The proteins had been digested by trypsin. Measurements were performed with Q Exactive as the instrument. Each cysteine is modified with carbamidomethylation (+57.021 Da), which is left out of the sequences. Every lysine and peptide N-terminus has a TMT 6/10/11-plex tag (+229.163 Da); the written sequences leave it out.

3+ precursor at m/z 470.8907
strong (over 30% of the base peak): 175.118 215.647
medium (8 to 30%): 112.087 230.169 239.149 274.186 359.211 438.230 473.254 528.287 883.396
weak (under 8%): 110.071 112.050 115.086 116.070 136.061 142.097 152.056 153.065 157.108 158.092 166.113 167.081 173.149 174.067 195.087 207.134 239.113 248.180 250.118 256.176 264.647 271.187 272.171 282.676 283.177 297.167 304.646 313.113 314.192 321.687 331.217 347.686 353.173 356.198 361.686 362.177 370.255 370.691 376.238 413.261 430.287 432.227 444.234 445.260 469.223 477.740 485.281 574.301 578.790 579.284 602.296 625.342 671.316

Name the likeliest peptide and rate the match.
1) ENES(ph)PDVRR | firm, 99%

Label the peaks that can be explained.
112.087 Imm-R-17, 157.108 y1-18, 158.092 y1-17, 166.113 y2^2+, 175.118 y1, 207.134 y3-17^2+, 215.647 y3^2+, 230.169 intact tag, 256.176 int VR, 264.647 y4-17^2+, 314.192 y2-17, 321.687 y5^2+, 331.217 y2, 356.198 y6-98^2+, 359.211 b1, 413.261 y3-17, 430.287 y3, 438.230 p-98^3+, 445.260 a2, 473.254 b2, 477.740 y8-98^2+, 528.287 y4-17, 574.301 a3, 602.296 b3, 625.342 y5-17, 671.316 b4-98, 883.396 b6-98